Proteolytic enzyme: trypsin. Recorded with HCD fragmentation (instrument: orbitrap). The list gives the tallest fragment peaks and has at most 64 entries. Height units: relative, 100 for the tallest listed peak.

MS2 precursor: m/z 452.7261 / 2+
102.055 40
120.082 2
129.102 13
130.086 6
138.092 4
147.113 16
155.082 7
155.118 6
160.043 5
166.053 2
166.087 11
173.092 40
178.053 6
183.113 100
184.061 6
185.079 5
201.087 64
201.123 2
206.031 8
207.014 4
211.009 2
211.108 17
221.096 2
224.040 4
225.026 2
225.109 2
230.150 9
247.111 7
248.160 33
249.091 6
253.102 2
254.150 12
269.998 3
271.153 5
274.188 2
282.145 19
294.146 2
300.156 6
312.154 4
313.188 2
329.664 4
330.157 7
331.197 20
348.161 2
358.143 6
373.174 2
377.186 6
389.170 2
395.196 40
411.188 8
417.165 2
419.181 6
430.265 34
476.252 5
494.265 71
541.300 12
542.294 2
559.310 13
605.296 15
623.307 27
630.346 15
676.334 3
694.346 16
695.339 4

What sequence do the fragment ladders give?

In neutral form, the 2+ precursor at m/z 452.7261 has a mass of 903.438 Da.

y fragments, read from the C-terminus, starting with one water and one proton (19.018):
y1 147.113: +128.095 = K
y2 248.160: +101.047 = T
y3 395.196: +147.036 = M(+15.99)
y4 494.265: +99.069 = V
y5 623.307: +129.042 = E
y6 694.346: +71.039 = A
Difference between MH+ and the last y ion: 210.10 = a stretch that the mass alone does not identify

b ladder, starting at 1.007 for a proton, read from the N-terminus:
b ion 211.108: +210.101 = a stretch that the mass alone does not identify
b ion 282.145: +71.037 = A
b ion 411.188: +129.043 = E

Reading, N- to C-terminus: (210.101 Da)AEVM(ox)TK (unresolved stretches are given as masses).

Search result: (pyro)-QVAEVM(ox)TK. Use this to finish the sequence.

(pyro)-QV accounts for the 210.101 gap (calc. 210.100).
Calculated mass 903.437 Da; observed 903.438 Da.

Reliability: very high, 99%
Assigned peaks: 183.113 = a2, 494.265 = y4, 201.087 = internal AE, 173.092 = internal AE-CO, 395.196 = y3, 102.055 = Imm-E, 430.265 = y4-CH4SO, 248.160 = y2, 623.307 = y5, 331.197 = y3-CH4SO, 282.145 = b3, 211.108 = b2, 694.346 = y6, 147.113 = y1, 605.296 = y5-H2O, 630.346 = y6-CH4SO, 559.310 = y5-CH4SO, 129.102 = y1-H2O, 254.150 = a3, 230.150 = y2-H2O, 411.188 = b4, 247.111 = internal VM(ox), 300.156 = internal VAE, 377.186 = y3-H2O, 130.086 = y1-NH3, 249.091 = internal M(ox)T, 476.252 = y4-H2O, 312.154 = y5++, 676.334 = y6-H2O, 348.161 = internal VM(ox)T, 221.096 = internal M(ox)T-CO